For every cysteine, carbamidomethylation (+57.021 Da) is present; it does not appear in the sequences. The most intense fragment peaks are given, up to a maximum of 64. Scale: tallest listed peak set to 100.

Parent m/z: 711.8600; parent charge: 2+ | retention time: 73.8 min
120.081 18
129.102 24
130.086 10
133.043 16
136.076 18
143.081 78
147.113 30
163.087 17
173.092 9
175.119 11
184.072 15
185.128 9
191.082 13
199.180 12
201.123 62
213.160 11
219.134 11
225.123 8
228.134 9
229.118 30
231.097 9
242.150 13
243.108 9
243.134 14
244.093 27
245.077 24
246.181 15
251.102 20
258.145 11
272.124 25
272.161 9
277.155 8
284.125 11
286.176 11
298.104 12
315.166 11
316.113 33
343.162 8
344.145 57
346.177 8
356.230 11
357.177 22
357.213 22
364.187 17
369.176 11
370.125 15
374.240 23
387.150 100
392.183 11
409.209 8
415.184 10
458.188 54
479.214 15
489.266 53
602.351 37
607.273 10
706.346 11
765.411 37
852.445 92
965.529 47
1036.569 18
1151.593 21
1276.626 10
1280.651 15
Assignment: (+43.01)-VEDALSYLDQVK
ID confidence: confident
Formula: C62H99N15O23; Error: +1.1 ppm; Share of listed intensity explained: 73%; Bond coverage: 11 of 11; From protein: Paired amphipathic helix protein Sin3a (SIN3A, Q96ST3); Species: Homo sapiens; Measured neutral mass: 1421.705 Da
Marked peaks: 387.150 = b3, 852.445 = y7, 143.081 = b1, 201.123 = int LS, 458.188 = b4, 489.266 = y4, 965.529 = y8, 602.351 = y5, 765.411 = y6, 316.113 = int EDA, 147.113 = y1, 229.118 = int LD, 244.093 = int DQ, 272.124 = b2, 129.102 = y1-H2O, 245.077 = int ED, 374.240 = y3, 357.213 = y3-NH3, 357.177 = int LDQ, 1151.593 = y10, 251.102 = int SY, 136.076 = imm Y, 1036.569 = y9, 364.187 = int LSY, 479.214 = int SYLD, 246.181 = y2, 298.104 = int EDA-H2O, 356.230 = y3-H2O, 392.183 = int YLD, 130.086 = y1-NH3, 272.161 = int ALS, 185.128 = int AL, 228.134 = int QV, 346.177 = int LSY-H2O, 277.155 = int YL, 343.162 = int DQV

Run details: Origin (species): Homo sapiens. Proteins were cut into peptides with trypsin. Fragmentation type: HCD.